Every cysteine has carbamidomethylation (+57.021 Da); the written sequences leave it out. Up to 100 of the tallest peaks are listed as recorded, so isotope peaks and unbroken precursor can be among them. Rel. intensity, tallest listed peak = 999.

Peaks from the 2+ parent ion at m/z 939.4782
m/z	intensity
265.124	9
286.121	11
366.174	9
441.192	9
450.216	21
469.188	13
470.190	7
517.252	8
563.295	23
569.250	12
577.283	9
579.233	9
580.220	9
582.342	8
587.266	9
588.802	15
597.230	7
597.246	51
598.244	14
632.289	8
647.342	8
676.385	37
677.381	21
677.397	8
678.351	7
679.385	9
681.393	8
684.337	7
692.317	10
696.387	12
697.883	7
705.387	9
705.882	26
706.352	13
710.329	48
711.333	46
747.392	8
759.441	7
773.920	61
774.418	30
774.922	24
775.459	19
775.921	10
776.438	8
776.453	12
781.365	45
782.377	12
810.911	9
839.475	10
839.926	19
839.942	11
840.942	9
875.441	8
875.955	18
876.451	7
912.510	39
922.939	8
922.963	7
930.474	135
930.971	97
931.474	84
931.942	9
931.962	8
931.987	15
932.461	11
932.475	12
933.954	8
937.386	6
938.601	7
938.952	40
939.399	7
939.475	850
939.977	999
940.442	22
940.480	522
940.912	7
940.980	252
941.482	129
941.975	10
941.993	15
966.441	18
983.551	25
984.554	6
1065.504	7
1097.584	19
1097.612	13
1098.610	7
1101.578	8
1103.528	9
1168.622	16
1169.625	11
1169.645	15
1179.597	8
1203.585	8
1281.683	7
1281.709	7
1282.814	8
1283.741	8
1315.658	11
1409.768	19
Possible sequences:
1) EAMHQLANAHVLISGMR [almost certain]
Mods: none; Elemental formula: C79H132N26O23S2; Calculated monoisotopic mass: 1876.9400 Da; Share of listed intensity explained: 82%; Cleavages seen: 11 of 16; Order taken from the database: E1-M3, S14-R17
Explained peaks: 939.977: precursor++ isotope, 939.475: precursor++, 940.480: precursor++ 2nd isotope, 940.980: precursor++ 3rd isotope, 930.474: precursor-H2O++, 930.971: precursor-H2O++ isotope, 931.474: precursor-H2O++ 2nd isotope, 773.920: y14++, 597.246: b5, 710.329: b6, 781.365: b7, 912.510: y8, 676.385: y6, 774.418: y14++ isotope, 705.882: b13-H2O++, 983.551: y9, 774.922: y14++ 2nd isotope, 563.295: y5, 450.216: y4, 1409.768: y13, 775.459: y7, 1097.584: y10, 966.441: b9, 1168.622: y11, 598.244: b5 isotope, 469.188: b4, 706.352: b13-NH3++, 569.250: a5, 696.387: y13-H2O++, 1169.625: y11 isotope, 1315.658: b12, 692.317: b6-H2O, 441.192: a4, 705.387: y13++, 580.220: b5-NH3, 579.233: b5-H2O, 1281.709: y12, 470.190: b4 isotope, 984.554: y9 isotope

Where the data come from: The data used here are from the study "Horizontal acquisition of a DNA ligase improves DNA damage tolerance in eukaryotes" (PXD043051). Species sampled: Adineta vaga. The proteins had been digested by trypsin. The data come from timsTOF Pro.